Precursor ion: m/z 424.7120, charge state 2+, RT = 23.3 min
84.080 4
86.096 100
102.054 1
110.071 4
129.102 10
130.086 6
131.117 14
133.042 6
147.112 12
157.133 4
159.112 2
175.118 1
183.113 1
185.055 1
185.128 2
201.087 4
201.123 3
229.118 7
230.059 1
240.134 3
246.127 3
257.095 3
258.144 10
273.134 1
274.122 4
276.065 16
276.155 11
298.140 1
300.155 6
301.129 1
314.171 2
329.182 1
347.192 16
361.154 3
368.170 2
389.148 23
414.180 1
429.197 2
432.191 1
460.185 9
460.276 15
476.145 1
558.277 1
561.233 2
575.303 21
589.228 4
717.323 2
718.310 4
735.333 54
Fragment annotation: imm(L/I) at 86.096 | y6 at 735.333 | b3 at 389.148 | y5 at 575.303 | y3 at 347.192 | int(C(cam)D) at 276.065 | y4 at 460.276 | y1 at 147.112 | y2 at 276.155 | y1-18 at 129.102 | y2-18 at 258.144 | int(C(cam)DLA) at 460.185 | int(DL) at 229.118 | imm(C(cam)) at 133.042 | y1-17 at 130.086 | int(DLA) at 300.155 | int(LA-28) at 157.133 | imm(K-17) at 84.080 | b2 at 274.122 | y6-17 at 718.310 | int(AE) at 201.087 | a3 at 361.154 | int(DL-28) at 201.123 | a2 at 246.127 | int(LAE) at 314.171 | y6-18 at 717.323 | int(LA) at 185.128 | y6^2+ at 368.170 | int(DLAE) at 429.197 | y5-17 at 558.277 | imm(E) at 102.054 | y3-18 at 329.182
Candidates:
1) IC(cam)DLAEK 0.99
PTMs: carbamidomethylation on C2
Explained intensity: 89%
From protein: 2-amino-3-ketobutyrate coenzyme A ligase (kbl, A0A2G9II59)
Location: 193-199
Organism: Prevotella intermedia
Precursor neutral mass: 847.409 Da
Stretches of unproven order: none

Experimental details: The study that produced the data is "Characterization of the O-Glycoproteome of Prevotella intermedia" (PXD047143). Species sampled: Prevotella intermedia ATCC 25611 = DSM 20706. Recorded for this sample: strain: ATCC 25611. Protein digestion was performed with trypsin. Acquisition was done on Orbitrap Fusion Lumos.